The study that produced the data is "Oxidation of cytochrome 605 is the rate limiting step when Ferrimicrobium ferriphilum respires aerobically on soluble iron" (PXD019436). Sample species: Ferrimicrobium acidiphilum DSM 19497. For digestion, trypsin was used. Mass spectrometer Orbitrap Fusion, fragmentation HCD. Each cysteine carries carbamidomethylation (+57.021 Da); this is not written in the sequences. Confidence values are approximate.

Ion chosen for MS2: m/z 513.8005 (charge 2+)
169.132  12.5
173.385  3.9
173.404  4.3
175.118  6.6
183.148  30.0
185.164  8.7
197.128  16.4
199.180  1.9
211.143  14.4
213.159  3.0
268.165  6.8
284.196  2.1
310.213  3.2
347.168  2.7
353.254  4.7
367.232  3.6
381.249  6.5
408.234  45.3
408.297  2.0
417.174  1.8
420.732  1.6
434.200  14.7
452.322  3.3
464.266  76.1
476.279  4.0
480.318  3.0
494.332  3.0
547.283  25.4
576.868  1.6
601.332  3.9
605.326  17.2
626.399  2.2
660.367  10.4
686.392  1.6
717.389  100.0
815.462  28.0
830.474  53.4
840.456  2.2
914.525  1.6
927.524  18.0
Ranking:
  VPIGLISGDR, confident, 99%
Molecular formula: C45H79N13O14 | Matched intensity: 75% | Bond coverage: 8 of 9 | Neutral mass: 1025.586 Da | Order not fixed by the main ion series: G8-D9
Fragment annotation:
169.132  12.5 <a2>
173.385  3.9 <?>
173.404  4.3 <?>
175.118  6.6 <y1>
183.148  30.0 <int. PI-CO>
185.164  8.7 <?>
197.128  16.4 <b2>
199.180  1.9 <?>
211.143  14.4 <int. PI>
213.159  3.0 <?>
268.165  6.8 <int. PIG>
284.196  2.1 <int. IGL>
310.213  3.2 <b3>
347.168  2.7 <y3>
353.254  4.7 <?>
367.232  3.6 <b4>
381.249  6.5 <int. PIGL>
408.234  45.3 <?>
408.297  2.0 <?>
417.174  1.8 <y4-NH3>
420.732  1.6 <?>
434.200  14.7 <y4>
452.322  3.3 <a5>
464.266  76.1 <y9++>
476.279  4.0 <?>
480.318  3.0 <b5>
494.332  3.0 <int. PIGLI>
547.283  25.4 <y5>
576.868  1.6 <?>
601.332  3.9 <?>
605.326  17.2 <?>
626.399  2.2 <?>
660.367  10.4 <y6>
686.392  1.6 <?>
717.389  100.0 <y7>
815.462  28.0 <?>
830.474  53.4 <y8>
840.456  2.2 <?>
914.525  1.6 <?>
927.524  18.0 <y9>